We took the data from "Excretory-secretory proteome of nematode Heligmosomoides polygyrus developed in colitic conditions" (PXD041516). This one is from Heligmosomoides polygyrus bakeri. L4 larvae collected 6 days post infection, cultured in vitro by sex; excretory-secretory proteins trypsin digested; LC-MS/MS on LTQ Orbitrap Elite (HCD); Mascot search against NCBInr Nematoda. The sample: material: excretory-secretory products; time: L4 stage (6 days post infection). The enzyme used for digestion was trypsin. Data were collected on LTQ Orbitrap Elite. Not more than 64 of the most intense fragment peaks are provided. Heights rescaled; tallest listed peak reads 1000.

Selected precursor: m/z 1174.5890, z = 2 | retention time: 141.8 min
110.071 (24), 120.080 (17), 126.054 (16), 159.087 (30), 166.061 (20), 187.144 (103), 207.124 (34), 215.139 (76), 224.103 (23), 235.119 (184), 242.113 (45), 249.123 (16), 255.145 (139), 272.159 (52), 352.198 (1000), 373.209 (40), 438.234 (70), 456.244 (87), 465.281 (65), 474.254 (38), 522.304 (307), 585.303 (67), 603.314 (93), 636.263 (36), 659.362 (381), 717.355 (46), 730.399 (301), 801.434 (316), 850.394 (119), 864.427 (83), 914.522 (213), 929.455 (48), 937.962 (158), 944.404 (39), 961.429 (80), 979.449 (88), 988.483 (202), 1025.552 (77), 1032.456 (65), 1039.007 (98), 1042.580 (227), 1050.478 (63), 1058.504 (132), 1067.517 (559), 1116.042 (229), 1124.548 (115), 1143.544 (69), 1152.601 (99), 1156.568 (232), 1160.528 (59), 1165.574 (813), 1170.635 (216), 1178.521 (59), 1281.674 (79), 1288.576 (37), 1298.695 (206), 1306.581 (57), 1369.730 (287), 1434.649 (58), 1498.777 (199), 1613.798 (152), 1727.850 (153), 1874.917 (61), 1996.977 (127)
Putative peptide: TLGTTFNDEAQQQLAAHGLPHV [99%]
Chemical formula: C102H158N30O34
Precursor error: +3.3 ppm
Explained intensity: 90%
Bond coverage: 20 of 21
Precursor neutral mass: 2347.163 Da
Peptide ends: one end was not made by the enzyme
Order not fixed by the main ion series: T1-L2
Annotation:
  110.071 Imm-H
  120.080 Imm-F
  187.144 a2+
  207.124 int. PH-CO
  215.139 b2+
  235.119 int. PH
  249.123 int. TF
  255.145 y2+
  272.159 b3+
  352.198 y3+
  373.209 b4+
  456.244 b5-H2O+
  465.281 y4+
  474.254 b5+
  522.304 y5+
  603.314 b6-H2O+
  659.362 y6+
  717.355 b7-H2O+
  730.399 y7+
  801.434 y8+
  850.394 b8+
  864.427 y16++
  914.522 y9+
  929.455 y17-NH3++
  937.962 y17++
  961.429 b9-H2O+
  988.483 y18++
  1025.552 y10-NH3+
  1032.456 b10-H2O+
  1039.007 y19++
  1042.580 y10+
  1050.478 b10+
  1058.504 y20-H2O++
  1067.517 y20++
  1116.042 b21++
  1160.528 b11-H2O+
  1165.574 p-H2O++
  1170.635 y11+
  1178.521 b11+
  1281.674 y12-NH3+
  1288.576 b12-H2O+
  1298.695 y12+
  1306.581 b12+
  1369.730 y13+
  1434.649 b13+
  1498.777 y14+
  1613.798 y15+
  1727.850 y16+
  1874.917 y17+
  1996.977 b19+